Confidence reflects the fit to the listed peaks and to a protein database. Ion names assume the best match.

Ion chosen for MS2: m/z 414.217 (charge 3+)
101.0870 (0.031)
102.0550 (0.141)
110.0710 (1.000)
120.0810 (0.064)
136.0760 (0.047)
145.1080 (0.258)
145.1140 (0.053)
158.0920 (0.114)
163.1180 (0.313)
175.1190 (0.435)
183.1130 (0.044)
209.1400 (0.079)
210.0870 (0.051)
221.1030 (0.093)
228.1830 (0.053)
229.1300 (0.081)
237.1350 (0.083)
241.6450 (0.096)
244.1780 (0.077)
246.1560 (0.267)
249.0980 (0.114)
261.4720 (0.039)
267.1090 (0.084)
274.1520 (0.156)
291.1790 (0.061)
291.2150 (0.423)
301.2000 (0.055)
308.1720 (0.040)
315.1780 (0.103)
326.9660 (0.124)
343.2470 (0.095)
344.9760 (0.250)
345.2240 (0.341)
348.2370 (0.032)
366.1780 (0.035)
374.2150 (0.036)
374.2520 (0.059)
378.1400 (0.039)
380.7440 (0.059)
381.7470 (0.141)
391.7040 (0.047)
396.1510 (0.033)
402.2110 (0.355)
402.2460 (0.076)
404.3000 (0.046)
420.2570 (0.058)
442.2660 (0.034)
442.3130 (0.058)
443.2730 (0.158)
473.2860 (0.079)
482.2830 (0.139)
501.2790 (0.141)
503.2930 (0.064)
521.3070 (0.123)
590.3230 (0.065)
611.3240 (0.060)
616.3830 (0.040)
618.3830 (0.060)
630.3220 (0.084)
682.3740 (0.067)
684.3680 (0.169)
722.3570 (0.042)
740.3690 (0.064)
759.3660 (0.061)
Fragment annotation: 102.0550 imm E, 110.0710 imm H, 145.1080 intact tag, 158.0920 y1-NH3, 175.1190 y1, 209.1400 internal HV-CO, 229.1300 y2-NH3, 237.1350 internal HV, 241.6450 y4^2+, 246.1560 y2, 249.0980 internal EH-H2O, 267.1090 internal EH, 274.1520 b1, 308.1720 internal HVA, 345.2240 y3, 366.1780 internal EHV, 374.2150 a2, 378.1400 internal EEH-H2O, 396.1510 internal EEH, 402.2110 b2, 473.2860 a3, 482.2830 y4, 501.2790 b3, 611.3240 y5, 630.3220 b4, 722.3570 y6-H2O, 740.3690 y6, 759.3660 b5
Leading candidate: [iTRAQ4plex]-EQVEEHVAR
Confidence in the match: very high, 99%
PTMs: an iTRAQ 4-plex tag on the N-terminus; Molecular formula: C49[13C]3H85N16[15N]O18; Calculated monoisotopic mass: 1239.6329 Da; Backbone bonds with an ion: 8 of 8; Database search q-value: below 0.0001; Precursor neutral mass: 1239.629 Da; Stretches of unproven order: none

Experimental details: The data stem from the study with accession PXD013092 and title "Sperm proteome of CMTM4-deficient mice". Sample from Mus musculus. Sample conditions: material: sperm; itraq mix: Cmtm4 knockout and wild type. Digestion was done with trypsin. These spectra were measured on Q Exactive.